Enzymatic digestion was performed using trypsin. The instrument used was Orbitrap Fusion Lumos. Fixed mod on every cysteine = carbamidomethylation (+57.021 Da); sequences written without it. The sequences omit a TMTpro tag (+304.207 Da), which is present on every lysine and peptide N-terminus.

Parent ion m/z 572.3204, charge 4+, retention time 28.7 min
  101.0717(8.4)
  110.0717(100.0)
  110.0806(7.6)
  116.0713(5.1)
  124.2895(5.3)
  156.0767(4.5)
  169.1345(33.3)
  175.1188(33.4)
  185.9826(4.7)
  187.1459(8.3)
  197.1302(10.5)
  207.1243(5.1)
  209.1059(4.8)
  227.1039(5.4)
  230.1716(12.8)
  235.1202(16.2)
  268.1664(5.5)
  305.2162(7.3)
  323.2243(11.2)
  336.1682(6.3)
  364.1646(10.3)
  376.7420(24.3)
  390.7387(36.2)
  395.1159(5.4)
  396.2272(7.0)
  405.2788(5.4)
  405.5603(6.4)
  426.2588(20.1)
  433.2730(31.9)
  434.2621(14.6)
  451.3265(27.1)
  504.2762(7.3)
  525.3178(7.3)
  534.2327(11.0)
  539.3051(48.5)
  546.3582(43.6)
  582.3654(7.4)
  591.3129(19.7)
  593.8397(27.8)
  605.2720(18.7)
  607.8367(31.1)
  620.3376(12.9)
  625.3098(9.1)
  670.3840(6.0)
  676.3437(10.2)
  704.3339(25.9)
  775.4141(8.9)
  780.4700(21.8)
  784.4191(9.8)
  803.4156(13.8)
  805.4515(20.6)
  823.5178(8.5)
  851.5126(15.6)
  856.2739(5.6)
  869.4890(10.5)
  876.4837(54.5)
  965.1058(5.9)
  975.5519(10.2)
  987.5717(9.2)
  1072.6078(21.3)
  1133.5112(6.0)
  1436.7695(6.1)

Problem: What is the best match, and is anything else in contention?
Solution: QLPHAPEHPVATLSTVER
Match confidence: 0.99
Competing matches: none

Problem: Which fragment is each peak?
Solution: Imm-H 110.0717 | y8+ 876.4837 | b7++ 539.3051 | b2+ 546.3582 | b4++ 390.7387 | y1+ 175.1188 | int. PV-CO 169.1345 | b1+ 433.2730 | b8++ 607.8367 | b4+ 780.4700 | y10+ 1072.6078 | y7+ 805.4515 | b5++ 426.2588 | y5+ 591.3129 | int. PH 235.1202 | b5+ 851.5126 | int. PV 197.1302 | int. PEH 364.1646 | y9+ 975.5519 | a5+ 823.5178 | Imm-Q 101.0717 | tag ion 305.2162 | y4+ 504.2762 | b8+++ 405.5603 | int. PVA 268.1664 | a1+ 405.2788 | int. PE 227.1039 | int. PH-CO 207.1243 | int. HA 209.1059

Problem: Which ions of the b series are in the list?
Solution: b1, b2, b4, b5, b7 and b8.